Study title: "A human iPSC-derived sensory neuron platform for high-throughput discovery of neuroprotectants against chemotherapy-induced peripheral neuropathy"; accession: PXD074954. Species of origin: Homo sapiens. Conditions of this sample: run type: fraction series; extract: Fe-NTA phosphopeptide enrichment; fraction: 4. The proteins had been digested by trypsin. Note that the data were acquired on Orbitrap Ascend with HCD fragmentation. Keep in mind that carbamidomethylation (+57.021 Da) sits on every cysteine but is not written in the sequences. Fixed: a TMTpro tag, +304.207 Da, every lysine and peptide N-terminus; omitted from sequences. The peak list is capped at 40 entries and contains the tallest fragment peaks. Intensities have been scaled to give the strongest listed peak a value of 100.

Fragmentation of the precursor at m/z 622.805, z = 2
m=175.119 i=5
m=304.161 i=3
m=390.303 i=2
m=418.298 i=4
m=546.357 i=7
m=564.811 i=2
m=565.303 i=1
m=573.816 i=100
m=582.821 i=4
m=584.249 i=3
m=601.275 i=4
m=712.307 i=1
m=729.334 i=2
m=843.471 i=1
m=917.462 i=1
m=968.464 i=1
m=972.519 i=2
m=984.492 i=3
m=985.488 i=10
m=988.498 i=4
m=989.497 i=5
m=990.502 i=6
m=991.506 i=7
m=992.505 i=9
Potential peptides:
#1 IQPMS(ph)ER, high, 98%
Modified residues: phosphorylation on S5
Elemental formula: C43[13C]7H87N12[15N]2O18PS
Theoretical neutral mass: 1243.5957 Da
Explained intensity: 69%
Cleavages seen: 4 of 6
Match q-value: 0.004
Protein: Prickle-like protein 2 (PRICKLE2, Q7Z3G6)
Organism: Homo sapiens
Observed mass: 1243.595 Da
Peak annotations:
m=175.119 i=5 (y1)
m=304.161 i=3 (y2)
m=390.303 i=2 (a1)
m=418.298 i=4 (b1)
m=546.357 i=7 (b2)
m=564.811 i=2 (unassigned)
m=565.303 i=1 (unassigned)
m=573.816 i=100 (parent-98^2)
m=582.821 i=4 (unassigned)
m=584.249 i=3 (unassigned)
m=601.275 i=4 (y5-98)
m=712.307 i=1 (unassigned)
m=729.334 i=2 (y6-98)
m=843.471 i=1 (b5-98)
m=917.462 i=1 (unassigned)
m=968.464 i=1 (unassigned)
m=972.519 i=2 (b6-98)
m=984.492 i=3 (unassigned)
m=985.488 i=10 (unassigned)
m=988.498 i=4 (unassigned)
m=989.497 i=5 (unassigned)
m=990.502 i=6 (unassigned)
m=991.506 i=7 (unassigned)
m=992.505 i=9 (unassigned)